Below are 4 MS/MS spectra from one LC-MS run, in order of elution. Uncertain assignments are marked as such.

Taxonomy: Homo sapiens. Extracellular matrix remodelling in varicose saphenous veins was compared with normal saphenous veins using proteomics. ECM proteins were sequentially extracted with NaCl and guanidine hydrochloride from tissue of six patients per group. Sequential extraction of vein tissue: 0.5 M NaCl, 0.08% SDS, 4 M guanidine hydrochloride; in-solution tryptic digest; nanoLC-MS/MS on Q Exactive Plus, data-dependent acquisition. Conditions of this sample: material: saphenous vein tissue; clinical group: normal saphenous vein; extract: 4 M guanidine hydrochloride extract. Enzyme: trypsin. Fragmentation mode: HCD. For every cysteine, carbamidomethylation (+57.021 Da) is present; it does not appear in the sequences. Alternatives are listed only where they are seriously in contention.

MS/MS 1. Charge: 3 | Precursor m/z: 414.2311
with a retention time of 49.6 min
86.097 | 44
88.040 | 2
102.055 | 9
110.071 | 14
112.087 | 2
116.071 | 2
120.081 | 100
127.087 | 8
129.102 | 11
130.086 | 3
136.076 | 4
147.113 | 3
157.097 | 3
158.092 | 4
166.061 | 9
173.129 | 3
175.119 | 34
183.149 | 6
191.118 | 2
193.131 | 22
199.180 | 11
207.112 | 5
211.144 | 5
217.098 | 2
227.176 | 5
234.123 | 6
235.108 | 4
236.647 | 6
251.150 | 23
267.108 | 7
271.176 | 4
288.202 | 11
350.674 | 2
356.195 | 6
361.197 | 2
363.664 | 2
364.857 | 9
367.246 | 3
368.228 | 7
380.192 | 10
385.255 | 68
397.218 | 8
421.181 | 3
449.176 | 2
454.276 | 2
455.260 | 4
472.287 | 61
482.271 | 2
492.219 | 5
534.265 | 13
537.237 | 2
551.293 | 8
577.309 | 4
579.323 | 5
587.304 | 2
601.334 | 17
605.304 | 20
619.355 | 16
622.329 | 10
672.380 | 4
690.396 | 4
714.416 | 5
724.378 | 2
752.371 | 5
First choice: IHEK[Carbamyl]AFSPLR (confidence 85%); or [Carbamyl]-IHEKAFSPLR (confidence 10%)
Ions assigned (first sequence): [(86.097, "imm. L/I"), (102.055, "imm. E"), (110.071, "imm. H"), (112.087, "imm. R-NH3"), (120.081, "imm. F"), (158.092, "y1-NH3"), (175.119, "y1"), (183.149, "internal PL-CO"), (193.131, "y3++"), (207.112, "internal FS-CO"), (211.144, "internal PL"), (217.098, "internal FS-H2O"), (235.108, "internal FS"), (236.647, "y4++"), (251.150, "b2"), (267.108, "internal HE"), (271.176, "y2-NH3"), (288.202, "y2"), (367.246, "y3-H2O"), (368.228, "y3-NH3"), (380.192, "b3"), (385.255, "y3"), (454.276, "y4-H2O"), (455.260, "y4-NH3"), (472.287, "y4"), (534.265, "b4-NH3"), (551.293, "b4"), (605.304, "b5-NH3"), (619.355, "y5"), (622.329, "b5"), (672.380, "y6-H2O"), (690.396, "y6"), (752.371, "b6-NH3")]

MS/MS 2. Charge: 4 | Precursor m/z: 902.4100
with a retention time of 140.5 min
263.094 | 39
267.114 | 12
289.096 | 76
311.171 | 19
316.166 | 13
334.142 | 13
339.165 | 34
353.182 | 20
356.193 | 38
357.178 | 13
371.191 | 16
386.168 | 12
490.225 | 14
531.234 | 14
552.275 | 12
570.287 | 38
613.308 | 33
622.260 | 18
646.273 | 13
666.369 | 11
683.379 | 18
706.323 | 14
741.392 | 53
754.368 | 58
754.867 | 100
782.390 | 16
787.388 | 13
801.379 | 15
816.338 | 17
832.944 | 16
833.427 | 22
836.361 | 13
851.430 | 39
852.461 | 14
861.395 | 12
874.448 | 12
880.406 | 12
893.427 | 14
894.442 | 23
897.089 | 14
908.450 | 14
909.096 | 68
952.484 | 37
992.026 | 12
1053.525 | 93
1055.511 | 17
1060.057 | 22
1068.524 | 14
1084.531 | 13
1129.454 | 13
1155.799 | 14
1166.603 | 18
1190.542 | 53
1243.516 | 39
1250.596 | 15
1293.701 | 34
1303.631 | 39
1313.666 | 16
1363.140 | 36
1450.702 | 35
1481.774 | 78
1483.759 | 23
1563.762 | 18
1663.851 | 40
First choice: AGCLEYSTPQGQ[Deamidated]DCGHTYVPAFITTSAFNKER (confidence 60%); or AGCLEYSTPQ[Deamidated]GQDCGHTYVPAFITTSAFNKER (confidence 25%)
Ions assigned (first sequence): [(289.096, "b3"), (316.166, "internal PAF"), (531.234, "b5"), (741.392, "y13++"), (833.427, "y7-H2O"), (851.430, "y7"), (909.096, "y24+++"), (952.484, "y8"), (1053.525, "y9"), (1166.603, "y10"), (1250.596, "y22++"), (1313.666, "y11"), (1363.140, "y24++"), (1481.774, "y13")]

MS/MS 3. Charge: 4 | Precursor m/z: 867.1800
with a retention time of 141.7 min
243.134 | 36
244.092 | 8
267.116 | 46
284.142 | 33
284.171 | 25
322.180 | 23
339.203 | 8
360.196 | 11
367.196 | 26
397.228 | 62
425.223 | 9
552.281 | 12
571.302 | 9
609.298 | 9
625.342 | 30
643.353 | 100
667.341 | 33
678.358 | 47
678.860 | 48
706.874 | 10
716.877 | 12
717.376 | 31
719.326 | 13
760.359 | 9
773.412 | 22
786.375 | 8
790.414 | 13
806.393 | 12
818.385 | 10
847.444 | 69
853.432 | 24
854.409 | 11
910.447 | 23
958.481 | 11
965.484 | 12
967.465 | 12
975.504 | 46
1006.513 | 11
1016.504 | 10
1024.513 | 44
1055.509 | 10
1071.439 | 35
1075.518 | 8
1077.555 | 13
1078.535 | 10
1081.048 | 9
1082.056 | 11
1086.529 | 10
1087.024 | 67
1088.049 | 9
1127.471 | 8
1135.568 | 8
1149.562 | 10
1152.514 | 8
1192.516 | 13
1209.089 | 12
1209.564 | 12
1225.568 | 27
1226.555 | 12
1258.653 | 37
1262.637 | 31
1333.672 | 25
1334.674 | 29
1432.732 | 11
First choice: IESSSSQVAEGQTLDLNCLVAGQAHAQVTWHK via the M+1 peak (confidence 90%)
Ions assigned: [(243.134, "b2"), (284.171, "y2"), (571.302, "y4"), (667.341, "y12++"), (716.877, "y13++"), (717.376, "y13++ M+1"), (719.326, "b7"), (773.412, "y14++"), (806.393, "y30++++"), (818.385, "b8"), (853.432, "y15++"), (910.447, "y16++"), (958.481, "y17-NH3++"), (1006.513, "y8"), (1024.513, "y18++"), (1077.555, "y9"), (1081.048, "y19++"), (1262.637, "y11"), (1333.672, "y12"), (1334.674, "y12 M+1"), (1432.732, "y13")]

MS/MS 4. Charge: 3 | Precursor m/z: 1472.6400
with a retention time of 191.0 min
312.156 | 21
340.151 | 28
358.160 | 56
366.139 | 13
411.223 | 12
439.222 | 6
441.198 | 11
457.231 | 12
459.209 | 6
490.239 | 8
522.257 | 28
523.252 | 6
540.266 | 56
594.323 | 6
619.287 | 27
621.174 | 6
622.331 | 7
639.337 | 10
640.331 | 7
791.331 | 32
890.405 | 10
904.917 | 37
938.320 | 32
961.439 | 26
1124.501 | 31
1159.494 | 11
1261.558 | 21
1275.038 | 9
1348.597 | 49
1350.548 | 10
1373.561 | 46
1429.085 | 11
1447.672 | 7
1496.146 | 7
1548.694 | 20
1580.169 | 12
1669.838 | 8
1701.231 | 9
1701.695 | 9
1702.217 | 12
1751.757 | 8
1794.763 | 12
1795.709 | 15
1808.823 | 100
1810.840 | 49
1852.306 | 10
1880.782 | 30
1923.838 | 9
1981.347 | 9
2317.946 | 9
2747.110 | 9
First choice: EEVVTVGNSVNEGLN[Deamidated]QPTDDSCFDPYTVSHYAVGDEWER (confidence 60%); or EEVVTVGNSVNEGLNQ[Deamidated]PTDDSCFDPYTVSHYAVGDEWER (confidence 30%); or EEVVTVGNSVN[Deamidated]EGLNQPTDDSCFDPYTVSHYAVGDEWER (confidence 5%)
Ions assigned (first sequence): [(340.151, "b3-H2O"), (358.160, "b3"), (439.222, "b4-H2O"), (457.231, "b4"), (490.239, "y3"), (540.266, "b5-H2O"), (619.287, "y4"), (639.337, "b6-H2O"), (791.331, "y6"), (890.405, "y7"), (904.917, "y15++"), (961.439, "y8"), (1124.501, "y9"), (1159.494, "y19++"), (1261.558, "y10"), (1348.597, "y11"), (1373.561, "y23++"), (1429.085, "y24-NH3++"), (1447.672, "y12"), (1548.694, "y13"), (1580.169, "y27++"), (1701.695, "y29++"), (1794.763, "y31++"), (1808.823, "y15"), (1923.838, "y16"), (2317.946, "y19")]